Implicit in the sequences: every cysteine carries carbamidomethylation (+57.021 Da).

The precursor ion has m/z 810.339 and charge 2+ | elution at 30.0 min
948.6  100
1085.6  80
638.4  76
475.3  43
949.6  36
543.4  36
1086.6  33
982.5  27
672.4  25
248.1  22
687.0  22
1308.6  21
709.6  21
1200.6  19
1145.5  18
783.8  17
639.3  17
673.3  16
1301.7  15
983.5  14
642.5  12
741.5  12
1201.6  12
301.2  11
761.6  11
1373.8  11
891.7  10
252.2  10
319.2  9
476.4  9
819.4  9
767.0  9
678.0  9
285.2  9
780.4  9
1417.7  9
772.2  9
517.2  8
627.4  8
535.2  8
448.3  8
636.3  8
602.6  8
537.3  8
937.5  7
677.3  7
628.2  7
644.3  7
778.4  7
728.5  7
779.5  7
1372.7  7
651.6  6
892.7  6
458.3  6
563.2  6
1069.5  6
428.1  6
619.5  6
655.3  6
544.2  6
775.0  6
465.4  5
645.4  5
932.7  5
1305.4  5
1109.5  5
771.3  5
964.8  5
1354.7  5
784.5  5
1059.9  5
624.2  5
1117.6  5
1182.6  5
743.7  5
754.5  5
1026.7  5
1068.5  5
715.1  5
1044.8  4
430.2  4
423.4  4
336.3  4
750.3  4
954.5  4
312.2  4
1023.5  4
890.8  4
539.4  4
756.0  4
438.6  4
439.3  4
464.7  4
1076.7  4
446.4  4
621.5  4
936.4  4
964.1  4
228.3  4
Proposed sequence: SCATDHFYYYHR (prob. 99%)
Modifications: only the fixed ones
Molecular formula: C73H94N20O21S
Calculated mass: 1618.6623 Da
Explained intensity: 64%
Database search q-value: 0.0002
Neutral mass: 1618.663 Da
Order taken from the database: H11-R12
Fragment matches:
| m/z | ion |
|---|---|
| 948.6 | y6+ |
| 1085.6 | y7+ |
| 638.4 | y4+ |
| 475.3 | y3+ |
| 949.6 | y6+ iso1 |
| 543.4 | y7++ |
| 1086.6 | y7+ iso1 |
| 982.5 | b8+ |
| 672.4 | b6+ |
| 248.1 | b2+ |
| 687.0 | y10++ |
| 1308.6 | b10+ |
| 1200.6 | y8+ |
| 1145.5 | b9+ |
| 639.3 | y4+ iso1 |
| 1301.7 | y9+ |
| 983.5 | b8+ iso1 |
| 642.5 | y9-H2O++ |
| 1201.6 | y8+ iso1 |
| 301.2 | b3-H2O+ |
| 319.2 | b3+ |
| 476.4 | y3+ iso1 |
| 819.4 | b7+ |
| 767.0 | y11++ |
| 678.0 | y10-H2O++ |
| 1417.7 | a11+ |
| 517.2 | b5-H2O+ |
| 535.2 | b5+ |
| 644.3 | a6+ |
| 1372.7 | y10+ |
| 458.3 | y3-NH3+ |
| 1354.7 | y10-H2O+ |
| 1182.6 | y8-H2O+ |
| 1068.5 | y7-NH3+ |
| 954.5 | a8+ |
| 312.2 | y2+ |

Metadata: The sample material stems from Sus scrofa domesticus. Sample details: strain: Pietrain; material: epididymal spermatozoa; health: mature fertile; fraction: gel band 15; extract: SDS extraction, SDS-PAGE in-gel tryptic digest. Enzymatic digestion was performed using trypsin. Recorded with CID fragmentation (instrument: LTQ Orbitrap Velos). Fragment m/z values are accurate only to about 0.5.